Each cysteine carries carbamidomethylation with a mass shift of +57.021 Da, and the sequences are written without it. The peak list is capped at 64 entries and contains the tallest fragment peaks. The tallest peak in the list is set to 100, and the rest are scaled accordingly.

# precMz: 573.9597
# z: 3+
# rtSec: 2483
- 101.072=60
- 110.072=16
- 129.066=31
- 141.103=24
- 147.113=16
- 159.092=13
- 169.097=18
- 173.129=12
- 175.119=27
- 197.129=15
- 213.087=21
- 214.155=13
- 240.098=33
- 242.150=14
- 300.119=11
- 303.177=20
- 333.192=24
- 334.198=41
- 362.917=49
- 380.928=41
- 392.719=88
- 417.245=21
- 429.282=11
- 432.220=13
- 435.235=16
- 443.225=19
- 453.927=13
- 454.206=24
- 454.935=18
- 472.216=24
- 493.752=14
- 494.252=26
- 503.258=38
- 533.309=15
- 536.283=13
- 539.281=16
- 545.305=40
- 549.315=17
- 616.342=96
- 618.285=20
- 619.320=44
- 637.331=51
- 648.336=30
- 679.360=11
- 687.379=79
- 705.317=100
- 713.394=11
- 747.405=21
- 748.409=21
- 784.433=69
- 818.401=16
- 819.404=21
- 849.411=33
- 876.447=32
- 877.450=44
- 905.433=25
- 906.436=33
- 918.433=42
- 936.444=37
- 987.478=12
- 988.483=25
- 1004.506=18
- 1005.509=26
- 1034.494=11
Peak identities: y1 (175.12), y3 (417.25), y4 (545.31), y5 (616.34), y6 (687.38), y7 (784.43), y7(2+) (392.72), y9(2+) (493.75), b4 (435.24), b5 (536.28), b6 (637.33), b8 (849.41), b9 (936.44), b6-H2O (619.32), b9-H2O (918.43), int PDS (300.12), Q immonium (101.07), H immonium (110.07)
Peptide: (ac)-AALHTTPDSPAAQLER - 99%
Error: -0.9 ppm
Protein's organism: Homo sapiens
Measured neutral mass: 1718.857 Da
Order not fixed by the main ion series: A1-H4, L14-E15

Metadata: Taxon: Homo sapiens. Experimental condition: strain: U2OS; material: cells; method: Q Exactive HF; fraction: F3. The sample was digested using trypsin. Fragment ions were generated by HCD.